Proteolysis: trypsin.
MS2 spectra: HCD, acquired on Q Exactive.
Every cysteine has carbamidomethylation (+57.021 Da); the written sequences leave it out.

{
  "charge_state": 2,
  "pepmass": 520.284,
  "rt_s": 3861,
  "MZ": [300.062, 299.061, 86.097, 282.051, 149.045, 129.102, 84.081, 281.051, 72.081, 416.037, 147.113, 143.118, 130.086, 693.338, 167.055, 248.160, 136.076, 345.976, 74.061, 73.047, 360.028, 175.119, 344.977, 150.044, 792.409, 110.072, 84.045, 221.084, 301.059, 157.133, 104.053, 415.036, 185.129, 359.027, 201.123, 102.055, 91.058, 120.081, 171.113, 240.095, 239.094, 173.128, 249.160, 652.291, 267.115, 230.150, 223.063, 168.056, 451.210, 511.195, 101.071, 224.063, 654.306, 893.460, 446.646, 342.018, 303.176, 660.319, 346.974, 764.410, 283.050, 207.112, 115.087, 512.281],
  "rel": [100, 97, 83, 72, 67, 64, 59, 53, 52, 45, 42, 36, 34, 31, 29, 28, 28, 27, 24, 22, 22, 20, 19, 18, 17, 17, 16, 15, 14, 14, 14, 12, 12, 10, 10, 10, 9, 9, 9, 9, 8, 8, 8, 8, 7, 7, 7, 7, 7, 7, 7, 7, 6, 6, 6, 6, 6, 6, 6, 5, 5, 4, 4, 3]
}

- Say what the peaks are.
  147.11 is y1, 248.16 is y2, 451.21 is b3, 693.34 is b5, 792.41 is b6, 893.46 is b7, 129.10 is y1-H2O, 130.09 is y1-NH3, 230.15 is y2-H2O, 267.12 is a2, 764.41 is a6, 72.08 is Imm-V, 74.06 is Imm-T, 84.05 is Imm-E-H2O, 84.08 is Imm-K-NH3, 86.10 is Imm-L/I, 102.06 is Imm-E, 104.05 is Imm-M, 136.08 is Imm-Y

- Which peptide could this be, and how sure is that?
  MYRIEVTK (0.99)

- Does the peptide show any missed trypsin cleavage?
  The number of missed sites is 1: after R3.

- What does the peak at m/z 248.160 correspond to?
  The peak at m/z 248.160 is y2: the last 2 residues (TK), charge 1+.

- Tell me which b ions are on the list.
  b3, b5, b6 and b7.

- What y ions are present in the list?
  y1 and y2.